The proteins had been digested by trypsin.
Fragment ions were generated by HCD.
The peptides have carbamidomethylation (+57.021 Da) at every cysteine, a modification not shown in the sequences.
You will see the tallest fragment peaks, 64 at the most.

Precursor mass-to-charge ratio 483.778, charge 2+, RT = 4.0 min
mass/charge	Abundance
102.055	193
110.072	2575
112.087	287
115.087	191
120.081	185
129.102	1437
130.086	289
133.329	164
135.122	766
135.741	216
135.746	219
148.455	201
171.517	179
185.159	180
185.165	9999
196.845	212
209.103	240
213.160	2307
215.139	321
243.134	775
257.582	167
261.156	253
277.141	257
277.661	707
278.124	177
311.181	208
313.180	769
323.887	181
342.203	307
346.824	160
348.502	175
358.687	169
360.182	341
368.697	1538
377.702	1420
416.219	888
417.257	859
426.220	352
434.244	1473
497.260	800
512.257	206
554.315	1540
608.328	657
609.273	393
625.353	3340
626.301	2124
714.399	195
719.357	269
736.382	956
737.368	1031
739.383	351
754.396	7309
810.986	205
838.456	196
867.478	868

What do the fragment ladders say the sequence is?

Given a precursor m/z of 483.778 and a charge of 2+, the neutral mass equals 965.541 Da.

y fragments, read from the C-terminus, starting with one water and one proton (19.018):
y2 261.156: +242.138 = a gap, perhaps E + L/I, or K + N
y3 417.257: +156.101 = R
y4 554.315: +137.058 = H
y5 625.353: +71.038 = A
y6 754.396: +129.043 = E
y7 867.478: +113.082 = L/I
The last y ion falls 99.07 short of MH+, which corresponds to V

Stepping through the b ions from the N-terminus, beginning from a proton (1.007):
b2 213.160: +212.153 = a gap, perhaps L/I + V
b3 342.203: +129.043 = E

Partial sequence: VLEAHR[242.138]. L = Leu or Ile.

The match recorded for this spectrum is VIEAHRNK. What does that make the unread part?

242.138: NK, 242.138 by calculation
Calculated mass 965.541 Da; observed 965.541 Da.

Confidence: 99%
What each peak is: imm E (102.06), imm H (110.07), imm R-NH3 (112.09), y1-H2O (129.10), y1-NH3 (130.09), a2 (185.17), internal-AH (209.10), b2 (213.16), internal-IE-CO (215.14), internal-IE (243.13), y2 (261.16), y4++ (277.66), y5++ (313.18), b3 (342.20), y6-H2O++ (368.70), y6++ (377.70), y3 (417.26), y7++ (434.24), y4 (554.32), y5-NH3 (608.33), y5 (625.35), y6-H2O (736.38), y6-NH3 (737.37), y6 (754.40), y7 (867.48)